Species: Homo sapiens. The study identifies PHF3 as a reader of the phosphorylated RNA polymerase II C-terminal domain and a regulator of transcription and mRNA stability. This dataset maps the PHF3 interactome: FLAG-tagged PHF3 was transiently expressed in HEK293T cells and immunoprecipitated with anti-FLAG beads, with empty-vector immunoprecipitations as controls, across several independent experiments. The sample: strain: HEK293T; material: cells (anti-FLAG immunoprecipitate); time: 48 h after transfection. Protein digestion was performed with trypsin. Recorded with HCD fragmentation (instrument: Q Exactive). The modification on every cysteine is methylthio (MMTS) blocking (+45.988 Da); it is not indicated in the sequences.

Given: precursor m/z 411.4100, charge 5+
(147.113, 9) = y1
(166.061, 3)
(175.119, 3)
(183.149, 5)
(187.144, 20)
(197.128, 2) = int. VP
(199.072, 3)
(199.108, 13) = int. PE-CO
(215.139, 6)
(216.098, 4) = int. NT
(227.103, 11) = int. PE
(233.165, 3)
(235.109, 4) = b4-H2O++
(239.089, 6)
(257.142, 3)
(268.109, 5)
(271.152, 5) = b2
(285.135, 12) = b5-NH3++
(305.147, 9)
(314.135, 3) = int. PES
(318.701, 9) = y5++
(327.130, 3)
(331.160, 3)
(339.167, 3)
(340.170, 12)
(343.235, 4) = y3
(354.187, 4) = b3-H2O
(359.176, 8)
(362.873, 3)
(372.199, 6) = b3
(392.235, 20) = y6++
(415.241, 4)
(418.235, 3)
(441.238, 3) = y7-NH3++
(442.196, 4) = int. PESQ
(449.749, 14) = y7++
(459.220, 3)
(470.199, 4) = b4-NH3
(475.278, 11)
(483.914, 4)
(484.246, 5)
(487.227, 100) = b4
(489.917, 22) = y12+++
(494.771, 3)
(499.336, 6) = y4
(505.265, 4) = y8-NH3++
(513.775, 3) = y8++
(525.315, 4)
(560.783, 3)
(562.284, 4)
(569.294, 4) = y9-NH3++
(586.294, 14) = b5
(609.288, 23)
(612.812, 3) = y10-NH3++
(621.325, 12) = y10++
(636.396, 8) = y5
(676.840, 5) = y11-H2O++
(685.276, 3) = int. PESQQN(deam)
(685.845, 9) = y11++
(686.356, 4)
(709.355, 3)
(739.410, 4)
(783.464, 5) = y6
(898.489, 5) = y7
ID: RNTDVPESQQN(deam)FHRPVK
Conf.: almost certain, 99%
Mods: deamidation on N11
Formula: C87H137N29O29
Mass error: -0.0 ppm
Share of listed intensity explained: 66%
Cleavages seen: 13 of 16
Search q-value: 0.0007
From protein: PHD finger protein 3 (PHF3, Q92576)
Protein positions: 530-546
Residues the ladder does not order: R1-N2, S8-Q9, P15-V16